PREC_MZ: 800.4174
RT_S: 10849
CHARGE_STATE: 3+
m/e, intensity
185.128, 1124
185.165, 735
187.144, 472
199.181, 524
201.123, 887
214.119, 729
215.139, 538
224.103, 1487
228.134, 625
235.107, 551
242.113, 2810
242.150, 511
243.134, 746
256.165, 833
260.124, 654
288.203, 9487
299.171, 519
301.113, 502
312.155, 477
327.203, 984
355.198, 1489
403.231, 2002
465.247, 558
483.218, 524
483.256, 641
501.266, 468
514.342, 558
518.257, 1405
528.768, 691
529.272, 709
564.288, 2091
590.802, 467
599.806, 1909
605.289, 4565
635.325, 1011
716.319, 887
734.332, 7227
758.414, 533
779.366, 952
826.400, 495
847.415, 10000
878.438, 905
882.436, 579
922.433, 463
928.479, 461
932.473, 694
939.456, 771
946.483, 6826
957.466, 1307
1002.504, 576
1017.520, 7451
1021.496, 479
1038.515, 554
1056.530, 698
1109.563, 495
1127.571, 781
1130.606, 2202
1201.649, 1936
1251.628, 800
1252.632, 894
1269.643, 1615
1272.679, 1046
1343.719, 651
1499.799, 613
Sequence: GTTLGADNGIGVAAALAVLESDDLR [99%]
PTMs: none
Elemental formula: C101H171N29O38
Calculated monoisotopic mass: 2398.2340 Da
Bonds covered: 16 of 24
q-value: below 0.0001
Protein's organism: Chlorobaculum tepidum
Order not fixed by the main ion series: G1-T3, L4-A6, D7-I10, L24-R25
Peaks accounted for:
y7: 847.42
y2: 288.20
y9: 1017.52
y6: 734.33
y8: 946.48
y5: 605.29
b3-H2O: 242.11
y10: 1130.61
y3: 403.23
y11: 1201.65
b15: 1269.64
b4-H2O: 355.20
y4: 518.26
b11: 957.47
int AL: 185.13
y12: 1272.68
int GIGV: 327.20
b15-H2O iso1: 1252.63
y6-H2O: 716.32
int AAL: 256.17
b15-H2O: 1251.63
b13: 1127.57
b11-H2O: 939.46
int LE: 243.13
int AAA: 214.12
b12: 1056.53
b3: 260.12
y13: 1343.72
b6-H2O: 483.26
int GIG: 228.13
y15: 1499.80
b10-H2O: 882.44
b12-H2O: 1038.52
int TL: 215.14
int GVAA: 299.17
int LGA: 242.15
int ADN: 301.11
b13-H2O: 1109.56
int TL-CO: 187.14
b6: 501.27
y8-H2O: 928.48

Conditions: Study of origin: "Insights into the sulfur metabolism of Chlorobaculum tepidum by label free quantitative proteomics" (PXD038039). The sample is from Chlorobaculum tepidum TLS. Sample conditions: material: whole cell lysate; time: 40 hours post incubation. Peptides were generated by digestion with trypsin. Tandem mass spectra were obtained by HCD.